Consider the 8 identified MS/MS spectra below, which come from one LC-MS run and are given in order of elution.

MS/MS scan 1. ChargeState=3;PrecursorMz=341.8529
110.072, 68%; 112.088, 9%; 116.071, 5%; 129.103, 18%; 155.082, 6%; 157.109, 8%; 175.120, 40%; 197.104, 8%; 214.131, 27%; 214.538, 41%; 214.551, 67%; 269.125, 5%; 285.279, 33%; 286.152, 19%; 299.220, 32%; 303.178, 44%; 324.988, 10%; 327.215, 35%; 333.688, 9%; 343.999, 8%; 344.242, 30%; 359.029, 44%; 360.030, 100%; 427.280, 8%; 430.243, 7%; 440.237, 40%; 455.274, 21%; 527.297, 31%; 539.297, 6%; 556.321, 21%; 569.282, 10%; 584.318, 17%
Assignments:
- 175.12: y1 +R
- 303.18: y2 +Q
- 440.24: y3 +H
- 569.28: y4 +E
- 214.13: b2 +RG
- 327.22: b3 +L
- 455.27: b4 +Q
- 584.32: b5 +E
- 157.11: y1-H2O
- 286.15: y2-NH3
- 197.10: b2-NH3
- 299.22: a3
- 427.28: a4
- 556.32: a5
- 110.07: H immonium
- 112.09: R-NH3 immonium
Match: RGLQEHQR (99%)
PTMs: none
Formula: C41H70N18O13
Bond coverage: 6 of 7
Species: Homo sapiens

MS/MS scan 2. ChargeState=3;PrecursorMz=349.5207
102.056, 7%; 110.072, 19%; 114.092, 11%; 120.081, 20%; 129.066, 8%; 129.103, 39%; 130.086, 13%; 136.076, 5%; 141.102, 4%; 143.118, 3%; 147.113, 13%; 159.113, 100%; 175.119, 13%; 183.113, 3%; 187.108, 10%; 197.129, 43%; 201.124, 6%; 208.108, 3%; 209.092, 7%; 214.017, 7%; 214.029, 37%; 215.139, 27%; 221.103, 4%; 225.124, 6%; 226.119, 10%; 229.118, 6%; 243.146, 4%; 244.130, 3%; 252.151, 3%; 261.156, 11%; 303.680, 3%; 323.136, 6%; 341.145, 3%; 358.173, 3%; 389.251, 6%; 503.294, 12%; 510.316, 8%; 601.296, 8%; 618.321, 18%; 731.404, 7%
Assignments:
- 147.11: y1 +K
- 261.16: y2 +N
- 389.25: y3 +K
- 503.29: y4 +N
- 252.15: y4++
- 618.32: y5 +D
- 731.40: y6 +I
- 187.11: b2 +SV
- 129.10: y1-H2O
- 130.09: y1-NH3
- 243.15: y2-H2O
- 244.13: y2-NH3
- 601.30: y5-NH3
- 159.11: a2
- 358.17: internal-DNK
- 102.06: E immonium
Match: SVEIDNKNK (99%)
PTMs: none
Formula: C43H75N13O17
Bond coverage: 7 of 8
Species: Homo sapiens

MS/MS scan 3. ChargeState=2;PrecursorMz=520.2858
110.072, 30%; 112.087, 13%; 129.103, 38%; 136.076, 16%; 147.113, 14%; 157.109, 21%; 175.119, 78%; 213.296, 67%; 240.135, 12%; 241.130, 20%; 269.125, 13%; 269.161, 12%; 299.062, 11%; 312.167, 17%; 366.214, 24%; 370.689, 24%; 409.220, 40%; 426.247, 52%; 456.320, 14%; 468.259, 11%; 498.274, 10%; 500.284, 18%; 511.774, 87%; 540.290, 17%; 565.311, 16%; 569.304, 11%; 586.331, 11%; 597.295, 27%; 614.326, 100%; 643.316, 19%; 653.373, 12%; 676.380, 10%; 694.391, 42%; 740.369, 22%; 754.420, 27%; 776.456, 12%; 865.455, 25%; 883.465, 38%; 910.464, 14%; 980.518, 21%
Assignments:
- 175.12: y1 +R
- 426.25: y4 +PPG
- 540.29: y5 +N
- 653.37: y6 +L
- 754.42: y7 +T
- 883.47: y8 +E
- 500.28: b4
- 614.33: b5 +N
- 865.46: b8 +PPG
- 157.11: y1-H2O
- 312.17: y3-NH3
- 409.22: y4-NH3
- 269.13: b2-NH3
- 597.30: b5-NH3
- 586.33: a5
- 511.77: precursor-NH3++
- 112.09: R-NH3 immonium
Match: RETLNPPGR (99%)
PTMs: none
Formula: C43H74N16O14
Bond coverage: 6 of 8
Species: Homo sapiens

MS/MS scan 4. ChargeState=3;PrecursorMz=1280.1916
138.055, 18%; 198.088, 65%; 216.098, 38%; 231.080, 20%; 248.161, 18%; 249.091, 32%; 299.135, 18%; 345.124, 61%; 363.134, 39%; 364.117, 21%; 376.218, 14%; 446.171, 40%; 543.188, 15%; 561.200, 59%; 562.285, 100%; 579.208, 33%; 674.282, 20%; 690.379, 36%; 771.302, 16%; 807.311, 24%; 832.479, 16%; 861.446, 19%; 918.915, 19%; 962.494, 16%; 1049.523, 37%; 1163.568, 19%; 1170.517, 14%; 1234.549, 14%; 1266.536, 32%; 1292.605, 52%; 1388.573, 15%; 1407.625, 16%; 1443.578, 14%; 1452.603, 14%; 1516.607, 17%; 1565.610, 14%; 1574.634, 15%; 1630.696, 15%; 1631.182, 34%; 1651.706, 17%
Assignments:
- 248.16: y2 +TK
- 376.22: y3 +Q
- 562.29: y5 +GE
- 690.38: y6 +K
- 861.45: y8 +GN
- 962.49: y9 +T
- 1049.52: y10 +S
- 1163.57: y11 +N
- 1292.61: y12 +E
- 1407.63: y13 +D
- 1651.71: y15 +DE
- 918.92: y17++ +GK
- 1630.70: y29++
- 216.10: b3 +GGT
- 363.13: b4 +M(+15.99)
- 579.21: b6 +TD
- 807.31: b8 +LD
- 1443.58: y26-NH3++
- 1565.61: y28-NH3++
- 198.09: b3-H2O
- 299.14: b4-CH4SO
- 345.12: b4-H2O
- 446.17: b5-H2O
- 561.20: b6-H2O
- 674.28: b7-H2O
- 231.08: internal-TM(+15.99)-H2O
- 249.09: internal-TM(+15.99)
- 364.12: internal-M(+15.99)TD
Match: GGTM(+15.99)TDLDEQEDESM(+15.99)ETTGKDEDENSTGNKGEQTK (90%)
PTMs: oxidation on M4 and oxidation on M15
Formula: C147H236N42O74S2
Bond coverage: 16 of 34
Species: Homo sapiens

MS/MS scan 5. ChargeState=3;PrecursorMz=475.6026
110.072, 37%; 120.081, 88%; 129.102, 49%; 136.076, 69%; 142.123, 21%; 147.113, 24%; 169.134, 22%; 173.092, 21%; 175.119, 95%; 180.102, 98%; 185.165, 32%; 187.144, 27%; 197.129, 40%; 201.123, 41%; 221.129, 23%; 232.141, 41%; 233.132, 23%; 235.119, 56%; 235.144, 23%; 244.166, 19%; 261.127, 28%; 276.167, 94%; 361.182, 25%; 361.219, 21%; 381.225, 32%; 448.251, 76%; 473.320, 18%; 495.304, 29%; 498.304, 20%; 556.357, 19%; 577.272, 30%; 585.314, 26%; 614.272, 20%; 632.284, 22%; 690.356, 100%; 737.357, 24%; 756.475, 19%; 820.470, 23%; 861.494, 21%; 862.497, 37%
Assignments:
- 175.12: y1 +R
- 473.32: y4 +GLK
- 820.47: y7 +TVM(+15.99)
- 556.36: y5-CH4SO
- 756.48: y7-CH4SO
- 197.13: b2-H2O
- 187.14: a2
- 120.08: F immonium
Match: LTAATFTVM(+15.99)GLKR (90%)
PTMs: oxidation on M9
Formula: C63H109N17O18S
Bond coverage: 3 of 12
Species: Homo sapiens

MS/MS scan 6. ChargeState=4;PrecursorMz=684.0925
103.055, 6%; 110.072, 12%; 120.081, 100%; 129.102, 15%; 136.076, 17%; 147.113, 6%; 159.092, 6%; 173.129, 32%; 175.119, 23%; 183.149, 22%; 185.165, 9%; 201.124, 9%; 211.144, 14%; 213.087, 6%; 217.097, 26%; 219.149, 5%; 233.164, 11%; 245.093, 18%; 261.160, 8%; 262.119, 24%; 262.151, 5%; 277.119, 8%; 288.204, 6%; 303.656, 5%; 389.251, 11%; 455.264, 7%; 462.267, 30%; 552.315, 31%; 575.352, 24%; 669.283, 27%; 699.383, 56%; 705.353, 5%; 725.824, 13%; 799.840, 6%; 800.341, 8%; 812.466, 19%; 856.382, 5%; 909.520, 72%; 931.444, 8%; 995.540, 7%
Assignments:
- 175.12: y1 +R
- 288.20: y2 +L
- 389.25: y3 +T
- 552.32: y4 +Y
- 699.38: y5 +F
- 812.47: y6 +L
- 909.52: y7 +P
- 455.26: y7++
- 262.12: b2 +FN
- 799.84: b13++
- 856.38: b14++ +L
- 245.09: b2-NH3
- 183.15: internal-LP-CO
- 211.14: internal-LP
- 213.09: internal-PD
- 233.16: internal-LF-CO
- 261.16: internal-LF
- 110.07: H immonium
- 120.08: F immonium
- 136.08: Y immonium
- 800.34: b13++ isotope
Match: FNPDNLM(+15.99)HVFHDDLLPLFYTLR (90%)
PTMs: oxidation on M7
Formula: C128H185N31O34S
Bond coverage: 10 of 21
Species: Homo sapiens

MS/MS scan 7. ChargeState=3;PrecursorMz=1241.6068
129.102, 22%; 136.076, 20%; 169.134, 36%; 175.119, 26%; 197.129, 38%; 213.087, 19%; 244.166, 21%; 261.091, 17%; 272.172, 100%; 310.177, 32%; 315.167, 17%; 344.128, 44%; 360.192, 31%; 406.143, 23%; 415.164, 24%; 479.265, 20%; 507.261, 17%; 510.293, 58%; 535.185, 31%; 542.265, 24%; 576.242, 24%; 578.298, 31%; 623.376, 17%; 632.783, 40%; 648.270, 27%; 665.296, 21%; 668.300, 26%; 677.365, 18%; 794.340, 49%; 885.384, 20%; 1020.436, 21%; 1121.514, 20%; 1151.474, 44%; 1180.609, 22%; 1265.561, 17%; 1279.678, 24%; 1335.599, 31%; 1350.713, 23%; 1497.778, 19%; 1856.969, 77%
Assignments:
- 310.18: y2 +YK
- 510.29: y4 +SI
- 623.38: y5 +L
- 1180.61: y10
- 1279.68: y11 +V
- 1350.71: y12 +A
- 1497.78: y13 +F
- 1856.97: y16 +PVY
- 665.30: b5
- 794.34: b6 +E
- 1020.44: b8 +PE
- 1151.47: b9 +M
- 1335.60: b11 +LA
- 129.10: y1-H2O
- 406.14: b3-NH3
- 535.19: b4-NH3
- 648.27: b5-NH3
- 169.13: internal-VP-CO
- 197.13: internal-VP
- 261.09: internal-EM
- 360.19: internal-PVY
- 507.26: internal-PVYF
- 542.27: internal-PEMLA
- 578.30: internal-PVYFA
- 677.37: internal-PVYFAV
- 136.08: Y immonium
Match: QFM(+15.99)EIEPEMLAMETAVPVYFAVEDEALLSIYK (90%)
PTMs: oxidation on M3
Formula: C170H260N34O53S3
Bond coverage: 13 of 31
Species: Homo sapiens

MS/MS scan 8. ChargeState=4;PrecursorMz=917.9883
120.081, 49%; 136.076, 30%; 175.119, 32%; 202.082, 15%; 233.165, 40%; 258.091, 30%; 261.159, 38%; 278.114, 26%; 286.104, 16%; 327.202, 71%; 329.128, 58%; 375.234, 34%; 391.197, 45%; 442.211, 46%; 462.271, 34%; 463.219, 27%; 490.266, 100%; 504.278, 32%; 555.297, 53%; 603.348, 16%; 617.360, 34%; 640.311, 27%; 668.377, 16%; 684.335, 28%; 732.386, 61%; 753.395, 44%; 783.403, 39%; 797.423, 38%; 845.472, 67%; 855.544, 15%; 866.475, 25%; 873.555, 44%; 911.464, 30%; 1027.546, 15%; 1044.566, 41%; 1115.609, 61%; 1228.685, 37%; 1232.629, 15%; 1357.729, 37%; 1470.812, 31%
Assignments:
- 175.12: y1 +R
- 375.23: y3 +LS
- 504.28: y4 +E
- 617.36: y5 +L
- 732.39: y6 +D
- 845.47: y7 +L
- 1044.57: y9 +QA
- 1115.61: y10 +A
- 1228.69: y11 +L
- 1357.73: y12 +E
- 1470.81: y13 +L
- 261.16: b2 +LF
- 797.42: b8
- 1027.55: y9-NH3
- 233.17: a2
- 258.09: internal-PC(+57.02)
- 329.13: internal-PC(+57.02)A
- 442.21: internal-PC(+57.02)AL
- 555.30: internal-PC(+57.02)ALL
- 668.38: internal-PC(+57.02)ALLL
- 120.08: F immonium
Match: LFPPGSTPFVGATDSAVPC(+57.02)ALLLELAQALDLELSR (90%)
PTMs: carbamidomethylation on C19
Formula: C166H266N40O51S
Bond coverage: 13 of 34
Species: Homo sapiens

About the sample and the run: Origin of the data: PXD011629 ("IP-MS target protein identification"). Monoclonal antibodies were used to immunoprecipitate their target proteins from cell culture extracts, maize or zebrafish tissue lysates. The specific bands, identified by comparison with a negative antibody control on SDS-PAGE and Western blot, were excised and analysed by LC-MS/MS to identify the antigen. Recorded for this sample: material: SDS-PAGE gel band of immunoprecipitate; treatment: immunoprecipitation with monoclonal antibody; extract: antibody pull-down, in-gel digest. The peptides come from proteins digested with trypsin. Fragment ions were generated by HCD.